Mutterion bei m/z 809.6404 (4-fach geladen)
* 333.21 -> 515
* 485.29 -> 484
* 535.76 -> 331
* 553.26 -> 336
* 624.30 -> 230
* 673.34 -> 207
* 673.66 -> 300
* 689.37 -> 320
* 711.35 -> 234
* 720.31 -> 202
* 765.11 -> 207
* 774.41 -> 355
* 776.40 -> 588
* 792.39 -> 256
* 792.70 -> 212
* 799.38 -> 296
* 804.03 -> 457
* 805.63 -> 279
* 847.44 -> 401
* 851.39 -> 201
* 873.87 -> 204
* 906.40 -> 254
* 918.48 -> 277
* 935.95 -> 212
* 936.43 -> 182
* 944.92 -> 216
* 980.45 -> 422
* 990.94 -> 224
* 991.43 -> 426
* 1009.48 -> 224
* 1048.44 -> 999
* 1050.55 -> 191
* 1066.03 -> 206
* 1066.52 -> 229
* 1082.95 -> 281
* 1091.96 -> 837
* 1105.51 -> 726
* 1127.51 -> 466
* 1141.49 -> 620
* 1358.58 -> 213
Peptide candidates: {"KFENRDQYSHLLSDHFLPYQGHNSFR": "60%"}
Measured neutral mass: 3234.532 Da
Peak identities: [(553.26, "y9^2"), (624.30, "b15^3"), (935.95, "b15^2"), (991.43, "y8-17"), (1009.48, "b16^2"), (1066.03, "b17^2"), (1105.51, "y9")]

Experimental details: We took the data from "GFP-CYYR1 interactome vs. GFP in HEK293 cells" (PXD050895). The sample comes from Homo sapiens. Sample details: strain: HEK293; material: cell lysate; extract: GFP-Trap affinity pull-down. Protease for the digest: trypsin. The instrument in this experiment was Q Exactive HF-X; ions were fragmented by HCD.